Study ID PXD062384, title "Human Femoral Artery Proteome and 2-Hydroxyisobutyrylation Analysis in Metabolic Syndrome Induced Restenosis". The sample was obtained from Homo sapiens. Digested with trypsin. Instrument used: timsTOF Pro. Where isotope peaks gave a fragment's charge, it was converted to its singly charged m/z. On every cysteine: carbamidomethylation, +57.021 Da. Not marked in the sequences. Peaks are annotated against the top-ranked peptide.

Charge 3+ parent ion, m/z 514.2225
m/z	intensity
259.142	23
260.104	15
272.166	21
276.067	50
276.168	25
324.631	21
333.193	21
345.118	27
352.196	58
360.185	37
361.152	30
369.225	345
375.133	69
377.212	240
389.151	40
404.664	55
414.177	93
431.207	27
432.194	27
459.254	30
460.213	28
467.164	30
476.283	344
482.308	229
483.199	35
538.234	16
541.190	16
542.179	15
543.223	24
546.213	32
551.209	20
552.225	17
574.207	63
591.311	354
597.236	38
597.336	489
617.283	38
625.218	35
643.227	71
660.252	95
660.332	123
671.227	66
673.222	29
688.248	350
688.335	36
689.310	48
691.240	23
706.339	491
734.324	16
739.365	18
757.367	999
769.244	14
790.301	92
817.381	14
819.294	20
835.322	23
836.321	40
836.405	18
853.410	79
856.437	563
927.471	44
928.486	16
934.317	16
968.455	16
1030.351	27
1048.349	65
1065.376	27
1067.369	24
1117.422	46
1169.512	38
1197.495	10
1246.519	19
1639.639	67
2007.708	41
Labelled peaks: y5 at 591.311, b5 at 688.248, y4 at 476.283, y3 at 377.212, a5 at 660.252, b3 at 414.177, b5-NH3 at 671.227, b4 at 574.207, b6 isotope at 836.321, y3-NH3 at 360.185, y6-NH3 at 688.335, a4 at 546.213, y4-NH3 at 459.254, y2 at 276.168, b6 at 835.322, y2-NH3 at 259.142, b10-H2O at 1246.519
Sequence: FEHCNFNDVTTR isolated at M+1
How sure: very likely
Other candidates: nothing close
Modified residues: only the fixed ones
Molecular formula: C65H94N20O22S
Theoretical neutral mass: 1538.6572 Da
Explained intensity: 28%
Residues the ladder does not order: F1-H3, T11-R12